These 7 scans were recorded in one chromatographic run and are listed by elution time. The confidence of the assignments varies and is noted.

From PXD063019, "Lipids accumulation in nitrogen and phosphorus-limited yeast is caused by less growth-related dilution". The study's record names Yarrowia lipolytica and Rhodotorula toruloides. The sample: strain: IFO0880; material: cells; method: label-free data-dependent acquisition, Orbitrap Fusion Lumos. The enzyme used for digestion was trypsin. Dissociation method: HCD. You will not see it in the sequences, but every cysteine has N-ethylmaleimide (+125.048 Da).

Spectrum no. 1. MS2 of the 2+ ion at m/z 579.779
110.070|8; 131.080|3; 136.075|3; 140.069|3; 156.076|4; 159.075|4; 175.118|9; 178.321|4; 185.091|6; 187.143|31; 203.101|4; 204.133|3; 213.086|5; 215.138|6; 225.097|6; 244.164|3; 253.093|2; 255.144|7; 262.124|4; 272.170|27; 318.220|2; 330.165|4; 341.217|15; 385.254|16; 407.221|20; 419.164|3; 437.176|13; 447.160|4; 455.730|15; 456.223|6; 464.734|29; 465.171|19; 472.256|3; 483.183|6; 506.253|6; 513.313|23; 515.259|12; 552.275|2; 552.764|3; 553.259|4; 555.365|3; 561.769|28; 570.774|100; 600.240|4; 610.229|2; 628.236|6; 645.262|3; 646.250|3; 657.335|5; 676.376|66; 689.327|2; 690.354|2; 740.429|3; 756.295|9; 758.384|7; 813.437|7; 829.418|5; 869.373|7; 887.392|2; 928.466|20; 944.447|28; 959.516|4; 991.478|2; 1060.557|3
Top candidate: DHTEYLPQR
Assignment confidence: possible, 40%
Lower-ranked matches: DHTEYLQPR (possible, 40%); another sequence or form (unlikely, 20%)
The order of two neighbouring residues is in doubt.
Labelled peaks, assuming the first:
ion	m/z
y1	175.118
y4	513.313
y5	676.376
b2	253.093
b4	483.183
b5	646.250
b4-H2O	465.171
b5-H2O	628.236
a2	225.097
precursor-H2O^2	570.774
immonium H	110.070
immonium Y	136.075
Apparently also in the isolation window: TLDATGQMPPK, 2+, precursor 579.79. Ions: b2 215.138, y2 244.164, b3 330.165, y3 341.217, y4 472.256, y6 657.335, y7 758.384, y8 829.418, y9 944.447

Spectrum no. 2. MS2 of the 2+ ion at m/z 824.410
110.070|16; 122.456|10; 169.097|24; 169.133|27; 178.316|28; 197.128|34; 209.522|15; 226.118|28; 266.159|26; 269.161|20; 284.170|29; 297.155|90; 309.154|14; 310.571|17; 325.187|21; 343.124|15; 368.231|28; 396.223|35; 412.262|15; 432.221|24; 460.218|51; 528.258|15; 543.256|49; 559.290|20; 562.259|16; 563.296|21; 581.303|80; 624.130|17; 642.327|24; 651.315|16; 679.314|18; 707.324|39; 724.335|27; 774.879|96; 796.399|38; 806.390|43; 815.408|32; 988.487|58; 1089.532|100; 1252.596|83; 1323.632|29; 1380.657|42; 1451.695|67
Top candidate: VPAGAYTYPFPAEHK
Assignment confidence: confident, 99%
Modified residues: none | Bonds covered: 9 of 14
Labelled peaks:
ion	m/z
y2	284.170
y5	581.303
y8	988.487
y9	1089.532
y10	1252.596
y11	1323.632
y12	1380.657
y13	1451.695
y14^2	774.879
b2	197.128
b4	325.187
b5	396.223
b6	559.290
y2-H2O	266.159
y5-H2O	563.296
b7-H2O	642.327
a2	169.133
a5	368.231
precursor-H2O^2	815.408
internal PA	169.097
internal PAG	226.118
internal PAGA	297.155
internal PAGAY	460.218
internal PFPAEH	679.314
immonium H	110.070

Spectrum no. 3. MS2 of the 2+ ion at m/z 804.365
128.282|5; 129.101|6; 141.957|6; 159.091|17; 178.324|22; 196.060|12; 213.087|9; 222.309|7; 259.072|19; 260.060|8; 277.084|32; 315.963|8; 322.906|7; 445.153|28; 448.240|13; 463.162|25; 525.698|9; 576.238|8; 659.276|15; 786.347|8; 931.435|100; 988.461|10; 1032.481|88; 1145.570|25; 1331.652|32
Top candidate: EM[+15.9949]WITPADEASVDK
Assignment confidence: probable, 90%
Modified residues: oxidation on M2 | Bonds covered: 5 of 13
Labelled peaks:
ion	m/z
y4	448.240
y9	931.435
y10	1032.481
y11	1145.570
y12	1331.652
b2	277.084
b3	463.162
b4	576.238
y1-H2O	129.101
b2-CH4SO	213.087
b2-H2O	259.072
b3-H2O	445.153
b5-H2O	659.276
immonium W	159.091

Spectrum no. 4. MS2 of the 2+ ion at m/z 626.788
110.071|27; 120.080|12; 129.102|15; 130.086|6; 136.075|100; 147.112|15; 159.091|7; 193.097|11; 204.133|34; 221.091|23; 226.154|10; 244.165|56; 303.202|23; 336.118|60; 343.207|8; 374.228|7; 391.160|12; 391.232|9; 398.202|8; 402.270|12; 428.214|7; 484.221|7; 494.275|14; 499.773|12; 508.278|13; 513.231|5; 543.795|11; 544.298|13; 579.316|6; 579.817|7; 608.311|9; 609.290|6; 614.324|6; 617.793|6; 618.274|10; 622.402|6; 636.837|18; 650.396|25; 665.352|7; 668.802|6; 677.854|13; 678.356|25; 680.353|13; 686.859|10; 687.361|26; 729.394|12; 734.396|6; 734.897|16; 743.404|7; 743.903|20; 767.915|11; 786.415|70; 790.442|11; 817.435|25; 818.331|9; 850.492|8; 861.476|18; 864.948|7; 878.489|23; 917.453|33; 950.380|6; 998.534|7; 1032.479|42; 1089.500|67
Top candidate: YGDMGCVVVGK
Assignment confidence: confident, 99%
Modified residues: only the fixed ones | Bonds covered: 9 of 10
Labelled peaks:
ion	m/z
y1	147.112
y2	204.133
y3	303.202
y4	402.270
y6	729.394
y7	786.415
y8	917.453
y9	1032.479
y10	1089.500
b2	221.091
b3	336.118
b8	950.380
y1-H2O	129.102
y1-NH3	130.086
a2	193.097
precursor-NH3^2	618.274
internal GCVV	484.221
immonium Y	136.075

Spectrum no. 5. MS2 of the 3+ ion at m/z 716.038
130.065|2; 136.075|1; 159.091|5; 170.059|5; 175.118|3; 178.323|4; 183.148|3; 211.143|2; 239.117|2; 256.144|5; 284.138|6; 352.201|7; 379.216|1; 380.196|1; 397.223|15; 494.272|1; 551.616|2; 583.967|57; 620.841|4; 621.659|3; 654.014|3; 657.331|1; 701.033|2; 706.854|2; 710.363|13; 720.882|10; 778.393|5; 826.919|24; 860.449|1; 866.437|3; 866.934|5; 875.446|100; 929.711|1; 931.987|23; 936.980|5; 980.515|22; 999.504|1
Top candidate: WPLPPDAEASQSPSAARPLR
Assignment confidence: probable, 90%
Modified residues: none | Bonds covered: 8 of 19
Labelled peaks:
ion	m/z
y1	175.118
y12^2	620.841
y14^2	720.882
y15^2	778.393
y16^2	826.919
y17^2	875.446
y17^3	583.967
y18^2	931.987
y18^3	621.659
y19^2	980.515
y19^3	654.014
b2	284.138
b3	397.223
b4	494.272
y17-H2O^2	866.437
y17-NH3^2	866.934
b3-H2O	379.216
a2	256.144
precursor-NH3^3	710.363
internal PL-CO	183.148
internal PL	211.143
immonium W	159.091

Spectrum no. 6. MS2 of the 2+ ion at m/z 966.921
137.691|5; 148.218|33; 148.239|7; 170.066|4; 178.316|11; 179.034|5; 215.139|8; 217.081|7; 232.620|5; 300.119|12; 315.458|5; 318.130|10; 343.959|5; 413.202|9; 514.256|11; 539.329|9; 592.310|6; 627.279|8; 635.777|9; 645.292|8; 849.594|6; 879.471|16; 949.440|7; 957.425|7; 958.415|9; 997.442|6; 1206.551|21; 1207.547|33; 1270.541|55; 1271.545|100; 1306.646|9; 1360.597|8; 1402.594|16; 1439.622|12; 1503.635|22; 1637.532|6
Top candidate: TDTITMPTDEMFDLM[+15.9949]R
Assignment confidence: possible, 50%
Lower-ranked matches: TDTITMPTDEM[+15.9949]FDLMR (possible, 40%)
Localization is not certain.
Labelled peaks, assuming the first:
ion	m/z
y7	957.425
y10	1270.541
y10^2	635.777
b2	217.081
b3	318.130
y10-CH4SO	1206.551
b3-H2O	300.119
b4-H2O	413.202
b5-H2O	514.256
b6-H2O	645.292
precursor-NH3^2	958.415

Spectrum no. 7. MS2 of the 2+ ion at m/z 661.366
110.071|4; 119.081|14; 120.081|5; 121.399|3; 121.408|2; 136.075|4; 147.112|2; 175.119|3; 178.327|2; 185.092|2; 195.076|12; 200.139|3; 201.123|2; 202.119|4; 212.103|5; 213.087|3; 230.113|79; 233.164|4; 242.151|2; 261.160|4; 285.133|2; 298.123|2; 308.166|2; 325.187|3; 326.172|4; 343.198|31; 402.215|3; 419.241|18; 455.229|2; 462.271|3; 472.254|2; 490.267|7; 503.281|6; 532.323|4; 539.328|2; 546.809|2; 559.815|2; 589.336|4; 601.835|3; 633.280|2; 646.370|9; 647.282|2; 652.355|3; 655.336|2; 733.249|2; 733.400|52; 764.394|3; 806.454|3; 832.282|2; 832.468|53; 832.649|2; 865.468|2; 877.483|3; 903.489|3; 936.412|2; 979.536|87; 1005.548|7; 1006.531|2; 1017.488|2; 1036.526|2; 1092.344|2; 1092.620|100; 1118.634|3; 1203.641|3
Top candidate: TQLFVSNLPFR
Assignment confidence: confident, 99%
Modified residues: none | Bonds covered: 8 of 10
Labelled peaks:
ion	m/z
y1	175.119
y3	419.241
y4	532.323
y5	646.370
y6	733.400
y7	832.468
y8	979.536
y9	1092.620
y9^2	546.809
b2	230.113
b3	343.198
b4	490.267
b5	589.336
b8	903.489
y3-NH3	402.215
y10-NH3	1203.641
y10-H2O^2	601.835
b2-H2O	212.103
b2-NH3	213.087
b3-H2O	325.187
b3-NH3	326.172
b4-H2O	472.254
a2	202.119
a4	462.271
precursor-H2O^2	652.355
internal LF-CO	233.164
internal QL	242.151
internal LF	261.160
immonium F	120.081